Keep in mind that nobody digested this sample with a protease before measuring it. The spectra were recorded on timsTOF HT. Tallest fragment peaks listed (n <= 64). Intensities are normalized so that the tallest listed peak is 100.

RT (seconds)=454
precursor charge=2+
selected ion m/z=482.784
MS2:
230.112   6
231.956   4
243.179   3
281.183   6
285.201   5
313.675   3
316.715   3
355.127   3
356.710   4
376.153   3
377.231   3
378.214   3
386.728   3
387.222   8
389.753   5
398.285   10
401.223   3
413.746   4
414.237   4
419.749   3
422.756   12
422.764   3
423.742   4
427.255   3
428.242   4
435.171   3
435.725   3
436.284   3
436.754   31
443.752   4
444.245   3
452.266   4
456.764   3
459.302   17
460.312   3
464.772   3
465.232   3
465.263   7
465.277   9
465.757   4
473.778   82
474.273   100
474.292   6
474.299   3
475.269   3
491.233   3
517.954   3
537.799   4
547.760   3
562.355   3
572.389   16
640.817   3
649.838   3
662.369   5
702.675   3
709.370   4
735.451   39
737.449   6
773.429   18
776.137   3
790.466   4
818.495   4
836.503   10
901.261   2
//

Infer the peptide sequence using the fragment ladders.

Precursor m/z 482.784, charge 2+, neutral mass 963.553 Da.

y ladder, read from the C-terminal end, beginning with water plus a proton (19.018):
y? 459.302: +440.284 = an open gap
y? 572.389: +113.087 = L/I
y? 735.451: +163.062 = Y
y? 836.503: +101.052 = T
Taking the last y ion from MH+ leaves 128.06 = Q

Here is the b series, read from the N-terminus and starting from a proton (1.007):
b2 230.112: +229.105 = a gap that may be Q + T (this step gives no order)
b? 662.369: +432.257 = an open gap
b? 790.466: +128.097 = K
Remainder from the last b ion to MH+ minus water: 156.08 = a gap that may be R, or G + V (this step gives no order)

Between the cleavages of b 662.369 and y 459.302, by the precursor mass: 156.10 = R

Reading, N- to C-terminus: QTYLRK[gap 156.08] (unresolved stretches are given as masses). Leu and Ile weigh the same, so both are written L.

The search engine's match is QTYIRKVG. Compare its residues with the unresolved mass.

- VG: calculated 156.090, observed 156.08
Whole peptide: calculated 963.550 Da, measured 963.553.

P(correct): 99%
Interpreted peaks: [(459.302, "y4"), (572.389, "y5 +I"), (735.451, "y6 +Y"), (836.503, "y7 +T"), (230.112, "b2 +QT"), (662.369, "b5 +YIR"), (790.466, "b6 +K"), (818.495, "y7-H2O"), (376.153, "b3-NH3"), (773.429, "b6-NH3"), (386.728, "b6-H2O 2+"), (387.222, "b6-NH3 2+"), (436.754, "b7-NH3 2+"), (473.778, "p-H2O 2+"), (474.273, "p-NH3 2+"), (398.285, "int IRK")]